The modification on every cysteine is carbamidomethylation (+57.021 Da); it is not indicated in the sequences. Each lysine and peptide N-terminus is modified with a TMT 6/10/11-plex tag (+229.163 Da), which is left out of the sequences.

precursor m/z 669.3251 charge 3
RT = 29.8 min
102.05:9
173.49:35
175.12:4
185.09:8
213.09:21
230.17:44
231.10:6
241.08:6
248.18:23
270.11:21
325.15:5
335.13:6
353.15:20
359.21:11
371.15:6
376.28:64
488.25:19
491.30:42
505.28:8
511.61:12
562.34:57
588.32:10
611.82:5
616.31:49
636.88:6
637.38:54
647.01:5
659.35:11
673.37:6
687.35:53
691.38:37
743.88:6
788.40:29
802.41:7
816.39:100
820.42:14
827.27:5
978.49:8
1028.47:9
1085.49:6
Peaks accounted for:
| m/z | ion |
|---|---|
| 376.28 | y1+ +K |
| 491.30 | y2+ +D |
| 562.34 | y3+ +A |
| 691.38 | y4+ +E |
| 820.42 | y5+ +E |
| 978.49 | y7+ +GT |
| 359.21 | b1+ +E |
| 488.25 | b2+ +E |
| 616.31 | b3+ +Q |
| 687.35 | b4+ +A |
| 816.39 | b5+ +E |
| 1028.47 | b7+ +PD |
| 1085.49 | b8+ +G |
| 673.37 | y4-H2O+ |
| 802.41 | y5-H2O+ |
| 588.32 | a3+ |
| 659.35 | a4+ |
| 788.40 | a5+ |
| 185.09 | internal PD-CO |
| 213.09 | internal PD |
| 231.10 | internal TE |
| 270.11 | internal PDG |
| 371.15 | internal PDGT |
| 102.05 | imm(E) |
| 230.17 | intact tag |
Suggested sequence: EEQAEPDGTEEADK, 99%
Theoretical neutral mass: 2004.9530 Da
Error: +0.3 ppm
Intensity explained: 76%
Precursor neutral mass: 2004.953 Da

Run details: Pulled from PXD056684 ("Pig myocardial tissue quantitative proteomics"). The biological source of the sample is Sus scrofa domesticus. Experimental condition: strain: Large White; material: myocardial tissue. enzyme=trypsin. Acquisition details: instrument Orbitrap Fusion, fragmentation HCD.